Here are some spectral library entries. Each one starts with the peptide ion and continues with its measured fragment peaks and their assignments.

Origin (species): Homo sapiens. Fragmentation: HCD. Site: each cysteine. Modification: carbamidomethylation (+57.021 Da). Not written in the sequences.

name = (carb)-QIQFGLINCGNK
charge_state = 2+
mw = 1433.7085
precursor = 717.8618
mass/charge,Height,annotation
101.072,27,immonium Q
110.072,11,
120.081,5,immonium F
129.066,9,
129.103,19,y1-18
130.086,7,y1-17
136.076,8,
143.118,7,
144.077,28,a1
147.113,13,y1
157.061,5,
166.061,5,
172.072,100,b1
173.129,7,
175.119,10,
185.092,6,
197.129,5,
202.082,17,
213.087,24,
214.156,7,int. IQ-28
223.108,8,
225.123,5,
226.119,9,
230.113,16,
234.026,6,
237.135,7,
240.134,25,
242.150,11,int. IQ
248.140,3,
268.129,7,b2-17
268.165,7,
275.080,7,int. NC
285.155,29,b2
302.182,6,
313.150,7,
318.177,11,y3
333.157,4,int. QFG
341.146,36,
353.181,3,
396.187,6,b3-17
413.212,6,b3
429.211,6,
446.240,3,int. IQFG
461.184,5,y4-17
478.208,17,y4
502.835,5,
514.372,6,
560.281,3,b4
575.221,8,y5-17
592.251,32,y5
627.453,14,
705.335,19,y6
726.518,7,
797.553,10,
818.407,5,
875.440,25,y8
877.435,5,
894.612,86,
1006.634,4,
1022.492,19,
1022.690,15,
1133.530,6,y10-17
1137.697,9,
1234.751,11,
END
P(correct): 0.99

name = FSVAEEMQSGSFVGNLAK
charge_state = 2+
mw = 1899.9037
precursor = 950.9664
mass/charge,Height,annotation
120.082,11,immonium F
129.103,8,y1-18
130.087,8,y1-17
147.114,11,y1
159.093,8,
201.089,26,int. AE
207.115,7,a2
217.099,12,b2-18
218.152,23,y2
235.109,25,b2
244.167,33,
259.095,9,int. EE
294.954,8,
315.045,6,
316.168,65,b3-18
330.134,30,int. AEE
331.237,12,y3
334.179,24,b3
339.168,6,
341.185,25,
358.212,32,
369.183,7,
381.254,12,
387.193,11,int. SVAE
387.570,6,
405.217,12,b4
409.248,36,
412.185,7,
417.179,10,
430.195,10,
445.205,7,
445.281,13,y4
448.216,6,
498.226,30,
502.303,94,y5
506.264,6,
509.991,21,
511.249,8,
516.248,8,b5-18
544.294,10,
580.878,7,
595.326,34,
601.280,6,
601.371,35,y6
645.293,8,b6-18
663.307,7,b6
672.389,8,
701.308,7,
709.371,12,
748.448,18,y7
777.729,9,
783.438,10,
835.477,10,y8
892.491,57,y9
979.532,100,y10
1090.571,44,y11-17
1091.559,9,
1107.587,48,y11
1238.622,55,y12
1353.757,25,
1354.766,35,
1367.661,29,y13
1368.673,33,y13 M+1
1497.719,10,
END
P(correct): 0.99

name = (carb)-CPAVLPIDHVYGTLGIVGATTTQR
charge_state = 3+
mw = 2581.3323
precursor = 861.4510
mass/charge,Height,annotation
183.149,4,
185.165,9,int. VL-28
187.144,4,int. TL-28
197.129,4,int. TL-18
199.180,8,
201.123,12,int. ID-28
204.044,7,b1
210.025,16,
213.160,9,int. VL
215.139,9,int. TL
226.119,10,
229.118,10,int. ID
242.149,4,
243.134,4,
268.166,29,int. PAV
329.184,4,int. GTLG
372.132,8,b3
381.249,11,int. PAVL
394.208,12,
463.231,7,int. PIDH
471.202,10,b4
505.274,8,y4
507.295,7,
562.296,4,int. PIDHV
606.322,15,y5
623.339,4,
632.340,7,
675.389,4,
677.359,20,y6
706.430,4,
717.398,13,
725.363,10,int. PIDHVY
734.379,100,y7
830.460,11,
833.449,64,y8
837.454,7,y16^2+
856.491,15,
857.478,8,
865.422,4,
946.533,13,y9
978.502,11,
991.016,4,
991.469,7,
996.506,8,
1000.037,31,y19^2+
1003.552,52,y10
1053.542,9,
1056.570,16,y20^2+
1057.552,4,
1079.570,4,
1116.629,8,y11
1117.603,8,
1136.542,4,
1166.622,14,
1190.157,12,y23^2+
1217.671,8,
1265.684,9,
1274.709,16,y13
1275.733,6,
1408.697,4,
1433.771,9,
1437.770,20,y14
1536.844,4,y15
1636.824,8,b15
END
P(correct): 0.99

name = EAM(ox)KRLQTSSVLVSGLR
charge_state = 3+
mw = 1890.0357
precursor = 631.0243
mass/charge,Height,annotation
110.072,6,
117.066,4,
120.082,30,
129.012,5,
129.103,15,
130.050,5,
131.119,23,
136.076,7,
145.061,15,
158.094,5,y1-17
169.098,5,
170.045,4,
175.120,56,y1
185.166,62,
187.072,18,
189.033,12,
208.098,13,
213.161,45,
225.125,23,
226.121,5,
230.079,12,
240.136,7,
242.151,33,
244.167,12,
256.094,5,
257.162,5,y5-18^2+
274.106,6,
281.027,5,
288.204,6,y2
298.104,4,
301.116,12,
329.148,7,
343.199,6,int. LQT
345.226,42,y3
359.242,12,
432.260,25,y4
458.313,21,
460.256,23,
528.252,5,
531.329,26,y5
585.316,21,
589.299,32,
644.415,32,y6
665.357,10,
665.863,13,
672.343,7,
687.413,12,
702.382,14,
714.894,12,
743.485,21,y7
774.449,25,
785.433,5,
807.929,14,
808.433,16,
830.516,14,y8
849.454,5,
850.464,5,b16-17^2+
917.541,33,y9
921.523,21,
1000.581,6,y10-18
1004.570,5,
1018.595,100,y10
1022.568,30,
1150.664,13,
END
P(correct): 0.99